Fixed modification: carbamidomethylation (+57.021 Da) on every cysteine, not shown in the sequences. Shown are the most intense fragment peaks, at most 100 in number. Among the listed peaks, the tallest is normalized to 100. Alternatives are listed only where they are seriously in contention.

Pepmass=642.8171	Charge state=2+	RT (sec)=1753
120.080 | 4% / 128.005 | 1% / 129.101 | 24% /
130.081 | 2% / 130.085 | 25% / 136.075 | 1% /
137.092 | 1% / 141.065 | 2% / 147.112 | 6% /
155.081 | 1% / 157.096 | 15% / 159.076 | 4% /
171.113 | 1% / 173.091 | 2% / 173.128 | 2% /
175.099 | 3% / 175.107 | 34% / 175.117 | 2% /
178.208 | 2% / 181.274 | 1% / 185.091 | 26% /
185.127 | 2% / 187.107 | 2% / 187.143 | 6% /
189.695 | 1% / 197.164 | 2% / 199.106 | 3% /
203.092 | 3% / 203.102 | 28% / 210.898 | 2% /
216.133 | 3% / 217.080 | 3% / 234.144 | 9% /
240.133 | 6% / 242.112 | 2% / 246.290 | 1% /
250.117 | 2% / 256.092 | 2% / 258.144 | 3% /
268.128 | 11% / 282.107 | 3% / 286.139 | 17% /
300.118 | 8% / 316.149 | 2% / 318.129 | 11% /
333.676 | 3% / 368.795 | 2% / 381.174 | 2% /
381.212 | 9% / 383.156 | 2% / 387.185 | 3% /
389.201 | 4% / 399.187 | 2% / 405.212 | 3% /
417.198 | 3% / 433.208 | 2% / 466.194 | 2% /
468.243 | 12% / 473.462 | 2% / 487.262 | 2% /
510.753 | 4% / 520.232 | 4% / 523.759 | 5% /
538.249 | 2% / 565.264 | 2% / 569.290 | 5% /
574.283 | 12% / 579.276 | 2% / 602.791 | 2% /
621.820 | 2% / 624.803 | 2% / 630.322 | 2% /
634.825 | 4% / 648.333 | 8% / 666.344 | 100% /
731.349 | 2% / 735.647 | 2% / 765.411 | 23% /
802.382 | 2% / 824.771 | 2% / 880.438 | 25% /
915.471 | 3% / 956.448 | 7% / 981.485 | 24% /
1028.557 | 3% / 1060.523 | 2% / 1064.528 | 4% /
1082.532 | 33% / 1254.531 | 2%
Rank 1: TTTTDVPTSFSK (prob. 99%)
PTMs: none | Theoretical neutral mass: 1283.6245 Da | Error: -3.8 ppm | Share of listed intensity explained: 73% | Cleavages seen: 10 of 11 | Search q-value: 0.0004 | Protein: Porin (Fjoh_1779, A5FJ03) | Residues: 319-330 | Measured neutral mass: 1283.620 Da | Order not shown by the fragments: none
Labelled peaks: 147.112 -> y1; 234.144 -> y2; 381.212 -> y3; 468.243 -> y4; 569.290 -> y5; 666.344 -> y6; 333.676 -> y6^2; 765.411 -> y7; 880.438 -> y8; 981.485 -> y9; 1082.532 -> y10; 203.102 -> b2; 129.101 -> y1-H2O; 130.085 -> y1-NH3; 216.133 -> y2-H2O; 648.333 -> y6-H2O; 1064.528 -> y10-H2O; 185.091 -> b2-H2O; 286.139 -> b3-H2O; 387.185 -> b4-H2O; 175.107 -> a2; 171.113 -> int PT-CO; 199.106 -> int PT; 217.080 -> int TD; 300.118 -> int TTD-H2O; 316.149 -> int TDV; 318.129 -> int TTD; 417.198 -> int TTDV; 433.208 -> int PTSF; 120.080 -> imm. F

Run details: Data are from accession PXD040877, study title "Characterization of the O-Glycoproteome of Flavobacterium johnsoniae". This one is from Flavobacterium johnsoniae UW101. The sample: strain: UW101; extract: SDS-PAGE gel bands, trypsin digest. Peptides were generated by digestion with trypsin. Spectra were acquired on Orbitrap Fusion Lumos.